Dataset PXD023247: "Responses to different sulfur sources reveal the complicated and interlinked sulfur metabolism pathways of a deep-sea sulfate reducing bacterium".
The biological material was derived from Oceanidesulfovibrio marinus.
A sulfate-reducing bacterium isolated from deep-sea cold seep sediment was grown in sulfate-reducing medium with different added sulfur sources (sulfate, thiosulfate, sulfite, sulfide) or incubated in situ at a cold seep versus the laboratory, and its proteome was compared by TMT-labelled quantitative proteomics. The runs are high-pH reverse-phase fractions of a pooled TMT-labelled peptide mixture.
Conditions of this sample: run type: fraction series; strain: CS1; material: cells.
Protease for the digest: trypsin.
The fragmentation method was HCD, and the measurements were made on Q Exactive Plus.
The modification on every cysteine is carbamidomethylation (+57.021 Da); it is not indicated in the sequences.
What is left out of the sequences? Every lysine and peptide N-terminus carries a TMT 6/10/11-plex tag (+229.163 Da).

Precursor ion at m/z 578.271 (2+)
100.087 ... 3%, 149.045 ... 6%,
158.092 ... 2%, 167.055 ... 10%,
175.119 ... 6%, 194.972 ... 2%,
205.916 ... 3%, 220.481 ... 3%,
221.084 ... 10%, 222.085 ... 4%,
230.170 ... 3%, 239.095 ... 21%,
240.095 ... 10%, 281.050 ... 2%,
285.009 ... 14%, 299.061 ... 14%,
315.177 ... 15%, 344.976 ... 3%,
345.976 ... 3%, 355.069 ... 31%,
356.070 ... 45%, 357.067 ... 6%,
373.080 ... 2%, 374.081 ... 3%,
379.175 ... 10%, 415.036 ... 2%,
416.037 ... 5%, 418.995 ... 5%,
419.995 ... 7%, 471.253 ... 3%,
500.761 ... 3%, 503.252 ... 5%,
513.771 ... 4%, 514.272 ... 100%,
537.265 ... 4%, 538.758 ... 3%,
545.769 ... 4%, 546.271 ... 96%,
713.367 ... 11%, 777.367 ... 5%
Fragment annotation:
y(1): 175.119
y(3): 379.175
b(5): 777.367
y(1)-17: 158.092
y(3)-64: 315.177
y(4)-17^2: 239.095
b(5)-64: 713.367
p-64^2: 546.271
cleaved tag: 230.170
Sequence: M[Oxidation]EGVDGM[Oxidation]R, probability 0.90
Mods: oxidation on M1 and oxidation on M7 | Monoisotopic mass: 1154.5263 Da | Bonds covered: 2 of 7 | Protein match: Response regulator (DQK91_17815, A0A6P1ZD90) | Observed mass: 1154.527 Da